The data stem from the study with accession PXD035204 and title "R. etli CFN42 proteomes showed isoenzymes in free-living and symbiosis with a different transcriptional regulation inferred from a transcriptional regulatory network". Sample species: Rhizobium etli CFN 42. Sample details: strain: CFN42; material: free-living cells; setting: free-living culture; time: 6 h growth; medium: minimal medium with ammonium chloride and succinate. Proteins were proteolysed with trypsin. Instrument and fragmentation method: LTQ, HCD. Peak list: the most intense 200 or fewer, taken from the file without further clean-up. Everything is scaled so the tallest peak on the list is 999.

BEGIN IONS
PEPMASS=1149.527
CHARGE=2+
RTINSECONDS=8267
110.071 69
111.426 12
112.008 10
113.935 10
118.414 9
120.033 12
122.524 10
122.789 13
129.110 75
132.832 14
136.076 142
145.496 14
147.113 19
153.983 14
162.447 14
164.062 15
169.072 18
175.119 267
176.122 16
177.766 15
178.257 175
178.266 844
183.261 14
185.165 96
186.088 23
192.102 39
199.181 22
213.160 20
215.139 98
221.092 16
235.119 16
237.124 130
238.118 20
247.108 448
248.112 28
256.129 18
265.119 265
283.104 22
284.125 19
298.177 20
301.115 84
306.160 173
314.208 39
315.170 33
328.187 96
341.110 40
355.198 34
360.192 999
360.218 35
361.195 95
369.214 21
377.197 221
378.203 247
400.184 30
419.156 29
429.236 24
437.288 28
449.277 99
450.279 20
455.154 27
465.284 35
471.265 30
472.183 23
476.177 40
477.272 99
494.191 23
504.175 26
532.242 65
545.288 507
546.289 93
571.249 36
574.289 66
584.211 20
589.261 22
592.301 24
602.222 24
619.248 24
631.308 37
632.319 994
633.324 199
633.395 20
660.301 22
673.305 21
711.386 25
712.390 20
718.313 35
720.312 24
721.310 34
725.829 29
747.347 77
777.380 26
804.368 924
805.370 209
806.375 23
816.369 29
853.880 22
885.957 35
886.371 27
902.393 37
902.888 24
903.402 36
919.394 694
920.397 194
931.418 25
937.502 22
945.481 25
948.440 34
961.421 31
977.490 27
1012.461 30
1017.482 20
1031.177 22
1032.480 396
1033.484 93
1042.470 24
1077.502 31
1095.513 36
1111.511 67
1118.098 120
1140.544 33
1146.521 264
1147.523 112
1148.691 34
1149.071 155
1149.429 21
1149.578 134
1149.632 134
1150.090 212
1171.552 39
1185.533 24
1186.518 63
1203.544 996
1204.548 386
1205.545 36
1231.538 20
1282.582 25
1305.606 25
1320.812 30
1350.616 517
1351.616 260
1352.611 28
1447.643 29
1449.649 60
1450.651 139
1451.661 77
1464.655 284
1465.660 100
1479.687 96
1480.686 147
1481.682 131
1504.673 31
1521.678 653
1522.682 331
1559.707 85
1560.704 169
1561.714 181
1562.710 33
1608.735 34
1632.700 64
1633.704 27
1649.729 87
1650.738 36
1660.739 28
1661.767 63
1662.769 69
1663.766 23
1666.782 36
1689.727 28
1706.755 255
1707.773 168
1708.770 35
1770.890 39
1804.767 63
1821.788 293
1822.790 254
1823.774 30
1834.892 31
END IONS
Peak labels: immonium Y at 136.076, y1 at 175.119, y1 iso1 at 176.122, internal LV-28 at 185.165, internal GQ at 186.088, internal LV at 213.160, internal TL at 215.139, a2 at 237.124, internal SPA-18 at 238.118, b2-18 at 247.108, b2-18 iso1 at 248.112, internal SPA at 256.129, b2 at 265.119, internal N(+0.98)GQ at 301.115, y2 at 306.160, internal TLV at 314.208, internal LVN(+0.98) at 328.187, b3-18 at 360.192, b3-18 iso1 at 361.195, y3 at 377.197, b3 at 378.203, internal VN(+0.98)GQ at 400.184, internal TLVN(+0.98) at 429.236, a4 at 449.277, a4 iso1 at 450.279, b4 at 477.272, y5 at 545.288, y5 iso1 at 546.289, b5-18 at 574.289, b5 at 592.301, b6-18 at 631.308, y6 at 632.319, y6 iso1 at 633.324, y7 at 747.347, b7 at 777.380, y8 at 804.368, y8 iso1 at 805.370, y8 iso2 at 806.375, y16-18^2+ at 816.369, y17^2+ at 853.880, y18-18^2+ at 902.393, y18-18^2+ iso1 at 902.888, y9 at 919.394, y9 iso1 at 920.397, b9-17 at 931.418, b9 at 948.440, y10 at 1032.480, y10 iso1 at 1033.484, b10-18 at 1077.502, b10 at 1095.513, y11 at 1146.521, y11 iso1 at 1147.523, y12-18 at 1185.533, y12-17 at 1186.518, y12 at 1203.544, y12 iso1 at 1204.548, y12 iso2 at 1205.545, y13 at 1350.616, y13 iso1 at 1351.616, y13 iso2 at 1352.611, y14 at 1464.655, y14 iso1 at 1465.660, y15 at 1521.678, y15 iso1 at 1522.682, y16-17 at 1632.700, y16-17 iso1 at 1633.704, y16 at 1649.729, y16 iso1 at 1650.738, y17-17 at 1689.727, y17 at 1706.755, y18-17 at 1804.767, y18 at 1821.788, y18 iso1 at 1822.790
Top candidate: YTLVN(+0.98)GQGNFGNIDGDSPAAMR
Match probability: 0.99
Monoisotopic mass: 2297.0383 Da
Share of listed intensity explained: 72%
Bonds covered: 19 of 21
From protein: DNA topoisomerase 4 subunit A (parC, Q2KA34)
Protein positions: 108-129
Protein's organism: Rhizobium etli
Measured neutral mass: 2297.039 Da
Order not fixed by the main ion series: Y1-T2, P18-A19